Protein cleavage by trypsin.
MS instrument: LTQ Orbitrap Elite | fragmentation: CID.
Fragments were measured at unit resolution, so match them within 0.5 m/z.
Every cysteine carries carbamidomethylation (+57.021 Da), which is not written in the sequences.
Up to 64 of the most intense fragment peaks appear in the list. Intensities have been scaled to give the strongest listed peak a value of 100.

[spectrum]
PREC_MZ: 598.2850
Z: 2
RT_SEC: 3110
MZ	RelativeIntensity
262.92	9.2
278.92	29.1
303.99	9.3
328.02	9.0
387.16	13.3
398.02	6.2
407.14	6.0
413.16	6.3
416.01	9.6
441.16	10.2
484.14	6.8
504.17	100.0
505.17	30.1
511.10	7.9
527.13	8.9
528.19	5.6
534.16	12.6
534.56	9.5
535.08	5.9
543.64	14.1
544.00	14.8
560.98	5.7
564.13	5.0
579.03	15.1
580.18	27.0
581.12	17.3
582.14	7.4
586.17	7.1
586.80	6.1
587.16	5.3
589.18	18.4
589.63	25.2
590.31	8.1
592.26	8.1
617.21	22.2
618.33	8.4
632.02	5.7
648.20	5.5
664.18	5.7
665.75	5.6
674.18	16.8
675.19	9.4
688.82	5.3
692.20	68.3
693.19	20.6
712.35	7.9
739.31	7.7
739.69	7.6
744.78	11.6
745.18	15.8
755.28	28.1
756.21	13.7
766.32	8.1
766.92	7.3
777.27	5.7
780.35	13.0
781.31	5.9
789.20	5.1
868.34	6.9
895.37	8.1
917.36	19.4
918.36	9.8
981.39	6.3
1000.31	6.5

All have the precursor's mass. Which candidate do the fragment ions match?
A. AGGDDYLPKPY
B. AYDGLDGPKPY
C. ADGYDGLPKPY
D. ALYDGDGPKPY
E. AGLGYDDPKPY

Answer: A
Series b and y, matched ions: 12 for A, 7 for B, 10 for C, 7 for D and 7 for E.

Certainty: high, 99%
Peak assignments:
- y2, 278.92
- y3, 407.14
- y4, 504.17
- y5, 617.21
- y6, 780.35
- y7, 895.37
- y9++, 534.16
- b5, 416.01
- b6, 579.03
- b7, 692.20
- b8, 789.20
- b9, 917.36
- b5-H2O, 398.02
- b7-H2O, 674.18
- a7, 664.18
- prec-H2O++, 589.18
- y4 isotope, 505.17
- y5 isotope, 618.33
- b7-H2O isotope, 675.19
- b7 isotope, 693.19
- y6 isotope, 781.31
- b9 isotope, 918.36